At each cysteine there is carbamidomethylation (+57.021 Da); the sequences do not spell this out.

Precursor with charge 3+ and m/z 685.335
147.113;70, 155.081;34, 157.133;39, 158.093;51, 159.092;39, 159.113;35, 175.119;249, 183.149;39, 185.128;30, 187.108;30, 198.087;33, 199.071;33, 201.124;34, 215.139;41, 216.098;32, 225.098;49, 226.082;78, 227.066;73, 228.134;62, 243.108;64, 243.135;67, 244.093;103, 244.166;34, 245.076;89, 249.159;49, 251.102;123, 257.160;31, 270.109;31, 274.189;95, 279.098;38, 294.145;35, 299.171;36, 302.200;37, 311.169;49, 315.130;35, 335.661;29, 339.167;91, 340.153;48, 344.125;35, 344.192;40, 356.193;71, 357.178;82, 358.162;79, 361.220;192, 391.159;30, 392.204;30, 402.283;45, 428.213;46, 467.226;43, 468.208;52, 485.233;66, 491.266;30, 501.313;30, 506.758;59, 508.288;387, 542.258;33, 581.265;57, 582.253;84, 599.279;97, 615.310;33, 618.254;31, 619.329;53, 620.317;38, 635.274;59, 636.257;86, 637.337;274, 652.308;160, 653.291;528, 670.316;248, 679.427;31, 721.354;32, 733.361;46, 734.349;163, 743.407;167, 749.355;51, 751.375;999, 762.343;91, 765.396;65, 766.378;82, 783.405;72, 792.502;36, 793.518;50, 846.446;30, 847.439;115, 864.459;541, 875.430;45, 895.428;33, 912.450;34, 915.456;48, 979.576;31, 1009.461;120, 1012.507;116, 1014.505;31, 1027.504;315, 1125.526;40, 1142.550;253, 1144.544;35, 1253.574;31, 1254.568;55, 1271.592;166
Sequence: QNLENALEDYLNEFSVR, probability 99%
PTMs: none
Molecular formula: C89H136N24O32
Theoretical neutral mass: 2052.9752 Da
Intensity explained: 76%
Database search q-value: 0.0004
Neutral mass: 2052.983 Da
Ions assigned:
- 157.133: internal AL-CO
- 158.093: y1-NH3
- 159.113: internal SV-CO
- 175.119: y1
- 185.128: internal AL
- 187.108: internal SV
- 215.139: internal LE-CO
- 216.098: internal EN-CO
- 225.098: b2-H2O
- 226.082: b2-NH3
- 227.066: internal ED-H2O
- 228.134: internal NL
- 243.108: b2
- 243.135: internal LE
- 244.093: internal EN
- 245.076: internal ED
- 251.102: internal DY-CO
- 257.160: y2-NH3
- 274.189: y2
- 279.098: internal DY
- 299.171: internal NAL
- 315.130: internal ENA
- 339.167: b3-NH3
- 340.153: internal LED-H2O
- 344.192: y3-NH3
- 356.193: b3
- 357.178: internal NLE
- 358.162: internal LED
- 361.220: y3
- 391.159: internal NEF
- 428.213: internal LENA
- 467.226: b4-H2O
- 468.208: b4-NH3
- 485.233: b4
- 491.266: y4-NH3
- 508.288: y4
- 581.265: b5-H2O
- 582.253: b5-NH3
- 599.279: b5
- 637.337: y5
- 652.308: b6-H2O
- 653.291: b6-NH3
- 670.316: b6
- 733.361: y6-H2O
- 734.349: y6-NH3
- 751.375: y6
- 765.396: b7-H2O
- 766.378: b7-NH3
- 783.405: b7
- 846.446: y7-H2O
- 847.439: y7-NH3
- 864.459: y7
- 912.450: b8
- 1009.461: b9-H2O
- 1125.526: y9-NH3
- 1142.550: y9
- 1253.574: y10-H2O
- 1254.568: y10-NH3
- 1271.592: y10

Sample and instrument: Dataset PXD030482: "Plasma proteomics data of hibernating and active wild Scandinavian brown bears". Species sampled: Ursus arctos arctos. Plasma proteomics of wild subadult Scandinavian brown bears sampled during hibernation (winter) and in the active state (summer). Paired winter and summer samples from the same bears allow identification of proteins linked to hibernation physiology. Recorded for this sample: material: blood plasma (EDTA); extract: 50K MWCO filter permeate. The sample was digested using trypsin. The instrument in this experiment was Q Exactive HF; ions were fragmented by HCD.